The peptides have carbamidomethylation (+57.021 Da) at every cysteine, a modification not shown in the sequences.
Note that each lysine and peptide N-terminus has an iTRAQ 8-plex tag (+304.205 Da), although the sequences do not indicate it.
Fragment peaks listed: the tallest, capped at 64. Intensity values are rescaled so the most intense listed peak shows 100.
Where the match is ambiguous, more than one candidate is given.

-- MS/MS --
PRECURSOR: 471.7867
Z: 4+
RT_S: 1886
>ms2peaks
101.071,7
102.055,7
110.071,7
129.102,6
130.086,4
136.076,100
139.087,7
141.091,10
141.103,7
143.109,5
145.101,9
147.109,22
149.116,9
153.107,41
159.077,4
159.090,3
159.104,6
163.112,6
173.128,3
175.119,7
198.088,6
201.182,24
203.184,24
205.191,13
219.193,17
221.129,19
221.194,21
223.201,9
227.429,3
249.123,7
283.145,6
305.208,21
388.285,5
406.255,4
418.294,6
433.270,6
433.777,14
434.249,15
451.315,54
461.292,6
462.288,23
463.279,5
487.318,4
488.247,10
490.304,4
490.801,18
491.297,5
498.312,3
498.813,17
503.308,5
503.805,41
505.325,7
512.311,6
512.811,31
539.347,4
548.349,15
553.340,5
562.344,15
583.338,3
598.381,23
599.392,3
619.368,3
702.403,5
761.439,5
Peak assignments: 102.055 (imm. E); 136.076 (imm. Y); 159.077 (internal-GT); 305.208 (whole tag); 406.255 (a1); 433.777 (b2++); 434.249 (b1); 451.315 (y1); 462.288 (b3++); 503.805 (b4-H2O++); 512.811 (b4++); 553.340 (b5-H2O++); 562.344 (b5++); 598.381 (y2); 761.439 (y3)
What it could be:
1. EKGTVYFK - 0.99
Matched intensity: 45%
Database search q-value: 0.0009
Residues the ladder does not order: none

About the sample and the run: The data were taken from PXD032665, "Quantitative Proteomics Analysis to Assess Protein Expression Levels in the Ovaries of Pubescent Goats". Species sampled: Capra hircus. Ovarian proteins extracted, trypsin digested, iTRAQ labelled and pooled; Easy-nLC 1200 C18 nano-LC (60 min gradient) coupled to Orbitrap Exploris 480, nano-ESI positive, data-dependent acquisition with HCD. Conditions of this sample: strain: Anhui white goat; material: ovary; itraq mix: prepubertal and pubertal ovaries. The digestion used trypsin.